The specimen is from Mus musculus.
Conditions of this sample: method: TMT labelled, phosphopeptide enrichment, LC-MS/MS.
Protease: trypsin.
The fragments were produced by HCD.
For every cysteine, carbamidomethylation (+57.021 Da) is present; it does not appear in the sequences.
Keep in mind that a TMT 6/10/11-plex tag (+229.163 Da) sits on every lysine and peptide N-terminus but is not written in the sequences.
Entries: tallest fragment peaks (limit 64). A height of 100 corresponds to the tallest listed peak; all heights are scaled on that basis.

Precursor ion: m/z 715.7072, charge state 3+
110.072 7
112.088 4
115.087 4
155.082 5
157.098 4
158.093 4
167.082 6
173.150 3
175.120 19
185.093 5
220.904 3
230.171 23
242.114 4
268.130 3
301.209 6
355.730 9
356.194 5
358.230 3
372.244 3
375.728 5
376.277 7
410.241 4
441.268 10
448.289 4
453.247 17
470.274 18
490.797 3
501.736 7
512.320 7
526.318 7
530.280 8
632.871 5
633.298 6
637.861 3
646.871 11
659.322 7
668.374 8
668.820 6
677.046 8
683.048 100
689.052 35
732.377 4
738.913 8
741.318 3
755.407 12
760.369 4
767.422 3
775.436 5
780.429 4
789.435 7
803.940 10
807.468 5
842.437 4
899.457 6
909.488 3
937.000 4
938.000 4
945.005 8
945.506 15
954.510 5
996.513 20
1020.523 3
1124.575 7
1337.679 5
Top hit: AAS[Phospho]LRGGVGAPGSPSTPPTR [0.99]
Mods: phosphorylation on S3; Formula: C85[13C]4H151N27[15N]O31P; Calculated monoisotopic mass: 2144.0942 Da; Mass error: +2.6 ppm; Intensity explained: 62%; Bonds covered: 11 of 19; Protein: Protein phosphatase 1H (Ppm1h, Q3UYC0); Residues: 208-227; Residues the ladder does not order: L4-R5, G6-V8, G9-A10, P14-T16, P17-T19
Peak annotations: y1 +R (175.120), y4 +PPT (470.274), y7 +PST (755.407), y8 +S (842.437), y9 +G (899.457), y10 +P (996.513), y12 +GA (1124.575), y15 +GGV (1337.679), y17(2+) +LR (803.940), b1 +A (301.209), b2 +A (372.244), y1-NH3 (158.093), y3-NH3 (356.194), y4-NH3 (453.247), b3-H3PO4 (441.268), b5-H3PO4(2+) (355.730), b9-H3PO4(2+) (490.797), b10-H3PO4(2+) (526.318), b13-H3PO4(2+) (646.871), b15-H3PO4(2+) (738.913), b16-H3PO4(2+) (789.435), b19-H3PO4(2+) (937.000), p-H3PO4(3+) (683.048), PG internal (155.082), GV internal (157.098), SP-H2O internal (167.082), SP internal (185.093), PGS internal (242.114), Imm-R-NH3 (112.088), whole tag (230.171)